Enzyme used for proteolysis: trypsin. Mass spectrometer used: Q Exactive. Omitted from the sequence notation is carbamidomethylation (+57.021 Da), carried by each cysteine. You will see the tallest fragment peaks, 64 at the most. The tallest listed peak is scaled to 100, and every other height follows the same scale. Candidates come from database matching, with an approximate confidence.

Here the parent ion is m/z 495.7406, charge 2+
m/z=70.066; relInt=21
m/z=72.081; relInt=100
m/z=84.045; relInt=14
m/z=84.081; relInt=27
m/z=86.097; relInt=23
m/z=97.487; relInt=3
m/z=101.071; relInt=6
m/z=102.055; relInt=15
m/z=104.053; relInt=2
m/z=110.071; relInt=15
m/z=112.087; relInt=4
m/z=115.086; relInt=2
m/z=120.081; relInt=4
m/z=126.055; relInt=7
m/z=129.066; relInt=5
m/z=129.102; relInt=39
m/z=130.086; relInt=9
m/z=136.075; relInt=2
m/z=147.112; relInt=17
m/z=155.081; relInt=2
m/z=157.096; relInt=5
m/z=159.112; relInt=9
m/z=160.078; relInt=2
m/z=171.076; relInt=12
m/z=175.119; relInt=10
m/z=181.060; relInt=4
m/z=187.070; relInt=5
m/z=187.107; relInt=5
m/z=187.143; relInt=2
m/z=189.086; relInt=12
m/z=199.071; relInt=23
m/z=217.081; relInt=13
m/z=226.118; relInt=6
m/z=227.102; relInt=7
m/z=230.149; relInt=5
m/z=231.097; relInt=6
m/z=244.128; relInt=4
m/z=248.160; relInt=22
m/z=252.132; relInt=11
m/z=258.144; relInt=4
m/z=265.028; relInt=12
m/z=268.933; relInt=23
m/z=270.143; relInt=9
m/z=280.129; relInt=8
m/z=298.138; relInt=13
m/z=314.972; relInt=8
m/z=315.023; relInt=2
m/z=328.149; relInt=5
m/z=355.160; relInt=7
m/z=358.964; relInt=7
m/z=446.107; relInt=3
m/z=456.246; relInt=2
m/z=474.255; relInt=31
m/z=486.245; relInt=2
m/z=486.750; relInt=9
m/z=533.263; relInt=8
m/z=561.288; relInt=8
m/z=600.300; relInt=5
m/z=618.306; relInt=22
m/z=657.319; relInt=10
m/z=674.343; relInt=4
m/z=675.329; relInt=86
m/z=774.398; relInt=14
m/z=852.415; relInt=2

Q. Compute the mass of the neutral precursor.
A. It is 989.467 Da, since (m/z − 1.00728) × 2 gives that value.

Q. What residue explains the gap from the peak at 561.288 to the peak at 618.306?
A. The peaks are 57.018 apart, matching glycine (G) with residue mass 57.021.

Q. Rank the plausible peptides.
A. ESVGGSPQ(deam)TK - very strong

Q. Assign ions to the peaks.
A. 147.11 y1 | 248.16 y2 | 474.26 y4 | 561.29 y5 | 618.31 y6 | 675.33 y7 | 774.40 y8 | 217.08 b2 | 129.10 y1-H2O | 130.09 y1-NH3 | 230.15 y2-H2O | 456.25 y4-H2O | 600.30 y6-H2O | 657.32 y7-H2O | 199.07 b2-H2O | 298.14 b3-H2O | 355.16 b4-H2O | 102.06 a1 | 189.09 a2 | 157.10 VG internal | 159.11 SV-CO internal | 187.11 SV internal | 226.12 SVG-H2O internal | 227.10 PQ(deam) internal | 231.10 Q(deam)T internal | 244.13 SVG internal | 328.15 PQ(deam)T internal | 70.07 immonium P | 72.08 immonium V | 84.05 immonium E-H2O | 84.08 immonium K-NH3